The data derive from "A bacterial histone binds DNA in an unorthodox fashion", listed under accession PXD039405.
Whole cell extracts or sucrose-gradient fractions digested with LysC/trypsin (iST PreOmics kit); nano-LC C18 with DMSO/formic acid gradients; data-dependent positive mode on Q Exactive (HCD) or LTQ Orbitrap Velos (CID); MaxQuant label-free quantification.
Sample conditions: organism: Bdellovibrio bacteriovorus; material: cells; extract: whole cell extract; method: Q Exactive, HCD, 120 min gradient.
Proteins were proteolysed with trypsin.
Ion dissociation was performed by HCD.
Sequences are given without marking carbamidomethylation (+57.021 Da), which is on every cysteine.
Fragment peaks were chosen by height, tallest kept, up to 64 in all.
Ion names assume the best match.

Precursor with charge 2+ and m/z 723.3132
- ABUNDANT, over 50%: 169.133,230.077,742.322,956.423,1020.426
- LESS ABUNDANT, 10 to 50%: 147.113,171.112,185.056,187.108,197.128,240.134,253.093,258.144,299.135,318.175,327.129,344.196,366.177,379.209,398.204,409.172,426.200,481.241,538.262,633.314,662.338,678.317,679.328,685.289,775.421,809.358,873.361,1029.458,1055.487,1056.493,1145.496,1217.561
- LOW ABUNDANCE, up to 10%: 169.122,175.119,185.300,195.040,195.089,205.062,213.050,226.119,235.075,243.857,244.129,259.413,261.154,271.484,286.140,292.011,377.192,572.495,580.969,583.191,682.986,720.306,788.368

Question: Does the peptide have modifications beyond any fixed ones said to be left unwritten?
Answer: Yes, record oxidation on M8.

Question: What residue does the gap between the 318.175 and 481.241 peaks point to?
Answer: Difference 163.066, in line with tyrosine (Y) (residue mass 163.063).

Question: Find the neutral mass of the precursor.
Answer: Using (m/z − 1.00728) × 2, the mass is 1444.612 Da.

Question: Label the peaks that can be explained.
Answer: {"y_1": 147.113, "y_2": 261.154, "y_3": 318.175, "y_4": 481.241, "y_5": 538.262, "y_6": 685.289, "y_7": 742.322, "y_8": 873.361, "y_9": 1020.426, "b_2": 230.077, "b_3": 327.129, "b_4": 426.200, "y_2-NH3": 244.129, "y_7-CH4SO": 678.317, "y_8-CH4SO": 809.358, "y_9-CH4SO": 956.423, "b_2-NH3": 213.050, "b_4-NH3": 409.172, "a_3": 299.135, "a_4": 398.204, "int(PVF)": 344.196}

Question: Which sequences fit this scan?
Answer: DNPVFMGM(ox)GYGNK
Chance of being right: 99%

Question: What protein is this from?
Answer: ATP-dependent zinc metalloprotease FtsH 1 (ftsH1, Q6MLS7, Bdellovibrio bacteriovorus), residues 530 to 542.

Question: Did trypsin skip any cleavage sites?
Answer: No.

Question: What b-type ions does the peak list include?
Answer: b2, b3 and b4.